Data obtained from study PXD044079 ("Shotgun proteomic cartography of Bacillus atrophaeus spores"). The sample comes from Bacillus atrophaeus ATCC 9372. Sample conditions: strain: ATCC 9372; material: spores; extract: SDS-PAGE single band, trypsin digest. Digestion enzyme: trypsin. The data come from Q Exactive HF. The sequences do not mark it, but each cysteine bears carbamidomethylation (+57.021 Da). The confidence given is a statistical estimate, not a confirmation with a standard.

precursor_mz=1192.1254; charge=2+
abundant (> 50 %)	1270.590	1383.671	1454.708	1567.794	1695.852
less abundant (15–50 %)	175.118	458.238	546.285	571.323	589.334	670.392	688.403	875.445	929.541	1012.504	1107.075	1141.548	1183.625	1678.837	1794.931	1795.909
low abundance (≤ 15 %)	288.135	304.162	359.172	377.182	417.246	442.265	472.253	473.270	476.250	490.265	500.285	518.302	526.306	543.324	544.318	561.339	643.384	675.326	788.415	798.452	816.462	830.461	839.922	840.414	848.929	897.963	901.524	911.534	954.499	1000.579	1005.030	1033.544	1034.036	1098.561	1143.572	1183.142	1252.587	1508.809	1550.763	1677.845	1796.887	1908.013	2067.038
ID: VAFGTLVQLALEEHSLEEIER (0.99)
Modified residues: none
Chemical formula: C106H171N27O35
Mass error: -2.9 ppm
Explained intensity: 83%
Bonds covered: 19 of 20
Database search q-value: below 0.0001
Organism: Bacillus atrophaeus
Measured neutral mass: 2382.236 Da
Order not shown by the fragments: V1-A2
Peaks accounted for:
175.118 → y1
304.162 → y2
377.182 → int AFGT
417.246 → y3
442.265 → int TLVQ
458.238 → b5-H2O
476.250 → b5
546.285 → y4
561.339 → a6
571.323 → b6-H2O
589.334 → b6
670.392 → b7-H2O
675.326 → y5
688.403 → b7
788.415 → y6
798.452 → b8-H2O
816.462 → b8
839.922 → y14-NH3(2+)
875.445 → y7
897.963 → y15(2+)
911.534 → b9-H2O
929.541 → b9
954.499 → y16(2+)
1000.579 → b10
1005.030 → y17(2+)
1012.504 → y8
1033.544 → y18(2+)
1098.561 → y19-NH3(2+)
1107.075 → y19(2+)
1141.548 → y9
1183.625 → p-NH3(2+)
1252.587 → y10-H2O
1270.590 → y10
1383.671 → y11
1454.708 → y12
1508.809 → b14
1550.763 → y13-NH3
1567.794 → y13
1677.845 → y14-H2O
1678.837 → y14-NH3
1695.852 → y14
1794.931 → y15
1908.013 → y16